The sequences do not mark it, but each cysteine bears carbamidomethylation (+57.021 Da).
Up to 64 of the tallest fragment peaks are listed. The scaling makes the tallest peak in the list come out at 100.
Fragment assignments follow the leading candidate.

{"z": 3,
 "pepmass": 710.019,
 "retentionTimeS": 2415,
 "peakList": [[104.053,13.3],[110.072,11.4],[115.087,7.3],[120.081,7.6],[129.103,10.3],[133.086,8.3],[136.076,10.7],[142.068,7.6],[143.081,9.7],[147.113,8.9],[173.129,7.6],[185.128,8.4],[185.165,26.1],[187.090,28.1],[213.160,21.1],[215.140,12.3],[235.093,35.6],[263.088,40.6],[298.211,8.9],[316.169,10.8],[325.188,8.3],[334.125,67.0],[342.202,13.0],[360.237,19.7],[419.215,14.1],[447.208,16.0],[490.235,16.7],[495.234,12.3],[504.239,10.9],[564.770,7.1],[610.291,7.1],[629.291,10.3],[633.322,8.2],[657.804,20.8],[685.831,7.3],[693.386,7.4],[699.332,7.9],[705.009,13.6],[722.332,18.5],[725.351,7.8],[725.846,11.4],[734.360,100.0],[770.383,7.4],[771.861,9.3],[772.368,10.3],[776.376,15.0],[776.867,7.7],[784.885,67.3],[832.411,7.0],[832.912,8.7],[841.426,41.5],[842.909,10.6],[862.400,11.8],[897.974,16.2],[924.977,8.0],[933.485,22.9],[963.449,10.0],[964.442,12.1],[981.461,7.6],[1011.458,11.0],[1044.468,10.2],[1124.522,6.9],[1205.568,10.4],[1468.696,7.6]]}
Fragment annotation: 734.360 y13^2+ | 784.885 y14^2+ | 334.125 b3 | 841.426 y15^2+ | 263.088 b2 | 235.093 a2 | 933.485 y17^2+ | 360.237 y3 | 897.974 y16^2+ | 447.208 b4 | 776.376 y14-NH3^2+ | 419.215 a4 | 104.053 immonium M | 215.140 int LT | 725.846 y13-NH3^2+ | 110.072 immonium H | 316.169 int MAL | 129.103 y1-H2O | 629.291 y11^2+ | 1044.468 y9 | 298.211 int ALL | 147.113 y1 | 832.912 y15-NH3^2+ | 185.128 int AL | 325.188 int PLN | 924.977 y17-NH3^2+ | 725.351 y13-H2O^2+ | 770.383 y7 | 685.831 y12^2+ | 832.411 y15-H2O^2+
Proposed peptide: MMALLTPLNVNCHASDGRK (confidence 0.99)
Modifications: only the fixed ones; Elemental formula: C88H150N28O27S3; Share of listed intensity explained: 61%; Bond coverage: 11 of 18; Organism: Homo sapiens; Observed mass: 2127.035 Da; Order not shown by the fragments: N9-V10, N11-C12, H13-D16, G17-R18

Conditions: Species of origin: Homo sapiens. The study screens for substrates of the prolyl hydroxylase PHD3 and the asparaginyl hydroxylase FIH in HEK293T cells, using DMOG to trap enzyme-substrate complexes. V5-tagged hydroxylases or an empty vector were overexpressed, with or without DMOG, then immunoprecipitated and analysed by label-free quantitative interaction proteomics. The sample: strain: HEK293T; medium: DMEM with 10% fetal calf serum and 2 mM glutamine; method: Q Exactive, HCD, label-free. The proteins were cleaved with trypsin. The fragments were produced by HCD.